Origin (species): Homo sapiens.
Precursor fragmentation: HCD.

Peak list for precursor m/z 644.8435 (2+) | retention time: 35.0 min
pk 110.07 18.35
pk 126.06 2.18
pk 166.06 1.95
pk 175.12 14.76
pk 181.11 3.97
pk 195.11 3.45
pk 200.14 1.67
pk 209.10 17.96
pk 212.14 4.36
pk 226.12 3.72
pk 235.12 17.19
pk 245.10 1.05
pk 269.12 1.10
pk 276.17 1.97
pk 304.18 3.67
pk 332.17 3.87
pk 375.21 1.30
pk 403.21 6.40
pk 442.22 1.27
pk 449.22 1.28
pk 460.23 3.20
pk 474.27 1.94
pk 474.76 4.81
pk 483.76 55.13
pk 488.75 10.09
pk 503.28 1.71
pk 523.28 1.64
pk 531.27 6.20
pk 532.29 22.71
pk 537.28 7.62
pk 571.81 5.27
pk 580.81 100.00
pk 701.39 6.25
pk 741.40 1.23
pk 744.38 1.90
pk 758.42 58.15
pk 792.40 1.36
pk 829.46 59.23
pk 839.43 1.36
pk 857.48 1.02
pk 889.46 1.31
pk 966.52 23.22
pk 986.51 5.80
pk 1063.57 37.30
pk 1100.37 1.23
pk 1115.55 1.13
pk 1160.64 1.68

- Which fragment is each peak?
  580.81 (y12++) | 829.46 (y9+) | 758.42 (y8+) | 483.76 (y10++) | 1063.57 (y11+) | 966.52 (y10+) | 532.29 (y11++) | 110.07 (H immonium) | 209.10 (int. HA) | 235.12 (int. PH) | 175.12 (y1+) | 403.21 (int. APPH) | 701.39 (y7+) | 531.27 (b6+) | 571.81 (y12-H2O++) | 474.76 (y10-H2O++) | 181.11 (int. HA-CO) | 332.17 (int. PPH) | 226.12 (b3+) | 195.11 (int. PP) | 460.23 (b5+) | 474.27 (y4+) | 503.28 (a6+) | 523.28 (y11-H2O++) | 442.22 (b5-H2O+) | 741.40 (y8-NH3+)

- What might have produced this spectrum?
  GAPPHAGGGIGLER
ID confidence: 99%
Other candidates: none close

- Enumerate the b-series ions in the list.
  b3, b5 and b6.